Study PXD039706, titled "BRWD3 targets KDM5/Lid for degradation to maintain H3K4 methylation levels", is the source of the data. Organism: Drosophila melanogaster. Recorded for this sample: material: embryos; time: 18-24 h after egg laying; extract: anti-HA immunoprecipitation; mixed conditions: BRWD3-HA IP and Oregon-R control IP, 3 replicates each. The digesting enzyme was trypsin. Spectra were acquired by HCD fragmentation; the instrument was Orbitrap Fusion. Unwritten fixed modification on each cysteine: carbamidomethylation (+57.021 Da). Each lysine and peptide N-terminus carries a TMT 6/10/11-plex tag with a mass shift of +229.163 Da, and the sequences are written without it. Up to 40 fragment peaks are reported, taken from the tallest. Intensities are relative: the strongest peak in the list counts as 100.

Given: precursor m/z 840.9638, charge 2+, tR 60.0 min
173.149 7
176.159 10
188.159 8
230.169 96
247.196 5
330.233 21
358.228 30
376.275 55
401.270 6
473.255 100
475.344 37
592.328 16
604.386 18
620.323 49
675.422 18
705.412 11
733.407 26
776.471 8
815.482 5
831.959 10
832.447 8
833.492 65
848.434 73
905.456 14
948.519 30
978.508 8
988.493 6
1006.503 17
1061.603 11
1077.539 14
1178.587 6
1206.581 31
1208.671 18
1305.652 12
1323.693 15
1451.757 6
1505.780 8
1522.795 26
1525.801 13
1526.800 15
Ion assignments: 230.17 [whole tag], 330.23 [a1], 358.23 [b1], 376.28 [y1], 473.26 [b2], 475.34 [y2], 592.33 [a3], 604.39 [y3], 620.32 [b3], 675.42 [y4], 705.41 [a4], 733.41 [b4], 776.47 [y5], 815.48 [y6-H2O], 831.96 [precursor-H2O++], 832.45 [precursor-NH3++], 833.49 [y6], 848.43 [b5], 905.46 [b6], 948.52 [y7], 978.51 [a7], 988.49 [b7-H2O], 1006.50 [b7], 1061.60 [y8], 1077.54 [b8], 1178.59 [a9], 1206.58 [b9], 1208.67 [y9], 1305.65 [b10], 1323.69 [y10]
Rank 1: QDFIDGTAEVK - confident, 99%
Mods: only the fixed ones
Calculated monoisotopic mass: 1679.9136 Da
Precursor mass error: -0.3 ppm
Cleavages seen: 10 of 10
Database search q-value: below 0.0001
Taxon: Drosophila melanogaster
Observed mass: 1679.913 Da
Residues the ladder does not order: none